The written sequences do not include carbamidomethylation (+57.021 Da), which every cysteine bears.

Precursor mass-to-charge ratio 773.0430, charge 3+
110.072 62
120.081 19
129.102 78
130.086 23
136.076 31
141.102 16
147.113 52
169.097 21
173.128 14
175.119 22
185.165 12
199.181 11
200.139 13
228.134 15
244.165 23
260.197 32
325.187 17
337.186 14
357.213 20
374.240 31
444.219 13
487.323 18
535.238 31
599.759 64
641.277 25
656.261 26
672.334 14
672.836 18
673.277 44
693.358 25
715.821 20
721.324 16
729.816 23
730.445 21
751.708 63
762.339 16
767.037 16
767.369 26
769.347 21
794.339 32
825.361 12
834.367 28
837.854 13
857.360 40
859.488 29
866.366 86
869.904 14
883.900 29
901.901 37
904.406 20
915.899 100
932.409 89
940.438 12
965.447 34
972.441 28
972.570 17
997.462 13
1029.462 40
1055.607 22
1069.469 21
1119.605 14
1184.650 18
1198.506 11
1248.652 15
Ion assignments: 147.113 = y1; 260.197 = y2; 374.240 = y3; 487.323 = y4; 244.165 = y4++; 730.445 = y7; 859.488 = y8; 972.570 = y9; 1119.605 = y10; 1248.652 = y11; 693.358 = y12++; 444.219 = b4; 656.261 = b6; 769.347 = b7; 932.409 = b8; 1069.469 = b9; 535.238 = b9++; 1198.506 = b10; 599.759 = b10++; 673.277 = b11++; 729.816 = b12++; 794.339 = b13++; 837.854 = b14++; 866.366 = b15++; 915.899 = b16++; 972.441 = b17++; 1029.462 = b18++; 129.102 = y1-H2O; 130.086 = y1-NH3; 357.213 = y3-NH3; 1055.607 = y10-CH4SO; 1184.650 = y11-CH4SO; 857.360 = b15-H2O++; 751.708 = parent-CH4SO+++; 767.037 = parent-H2O+++; 767.369 = parent-NH3+++; 200.139 = internal IN-CO; 228.134 = internal IN; 110.072 = imm H; 136.076 = imm Y
Putative peptide: TREGN[Ammonia-loss]DLYHEM[Oxidation]IESGVINLK
Certainty: 0.70
Neutral mass: 2316.107 Da

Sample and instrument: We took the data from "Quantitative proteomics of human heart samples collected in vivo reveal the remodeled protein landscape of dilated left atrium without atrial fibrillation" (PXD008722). The material is from Homo sapiens. Sample details: material: right atrium biopsy; clinical group: mitral valve regurgitation; fraction: 7. The proteins were cleaved with trypsin. How were the spectra acquired? On Q Exactive, using HCD.